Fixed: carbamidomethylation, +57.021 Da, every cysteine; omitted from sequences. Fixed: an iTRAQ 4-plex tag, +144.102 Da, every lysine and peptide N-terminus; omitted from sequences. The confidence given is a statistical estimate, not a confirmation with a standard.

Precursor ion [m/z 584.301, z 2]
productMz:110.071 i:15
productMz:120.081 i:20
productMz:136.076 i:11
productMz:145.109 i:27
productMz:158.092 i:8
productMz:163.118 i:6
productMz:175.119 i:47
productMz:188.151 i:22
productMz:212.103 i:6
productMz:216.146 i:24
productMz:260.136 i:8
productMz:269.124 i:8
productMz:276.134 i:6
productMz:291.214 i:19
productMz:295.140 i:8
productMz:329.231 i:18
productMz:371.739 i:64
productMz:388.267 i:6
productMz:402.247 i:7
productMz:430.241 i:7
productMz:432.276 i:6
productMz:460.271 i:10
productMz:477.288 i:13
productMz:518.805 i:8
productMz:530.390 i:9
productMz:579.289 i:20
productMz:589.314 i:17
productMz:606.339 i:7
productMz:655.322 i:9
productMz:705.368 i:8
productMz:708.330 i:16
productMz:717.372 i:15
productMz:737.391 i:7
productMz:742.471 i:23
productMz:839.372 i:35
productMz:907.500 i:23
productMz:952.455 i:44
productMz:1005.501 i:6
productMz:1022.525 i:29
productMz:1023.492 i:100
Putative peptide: ALMEQFER
ID confidence: confident, 99%
Modifications: only the fixed ones; Calculated monoisotopic mass: 1166.5876 Da; Backbone bonds with an ion: 6 of 7; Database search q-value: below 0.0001; Residues the ladder does not order: F6-E7
Peak assignments: 175.119 is y1; 579.289 is y4; 708.330 is y5; 839.372 is y6; 952.455 is y7; 216.146 is b1; 329.231 is b2; 460.271 is b3; 589.314 is b4; 717.372 is b5; 158.092 is y1-NH3; 188.151 is a1; 432.276 is a3; 276.134 is int(QF); 120.081 is immonium F; 145.109 is cleaved tag

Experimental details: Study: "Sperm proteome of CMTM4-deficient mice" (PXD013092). The sample under study is from Mus musculus. Cmtm4 knockout mice made by CRISPR-Cas9 show male infertility. Sperm proteins from pooled knockout and wild-type mice were compared by iTRAQ-labelled quantitative proteomics. Experimental condition: material: sperm; itraq mix: Cmtm4 knockout and wild type. Digestion of the proteins employed trypsin. What were the spectra measured on? Q Exactive.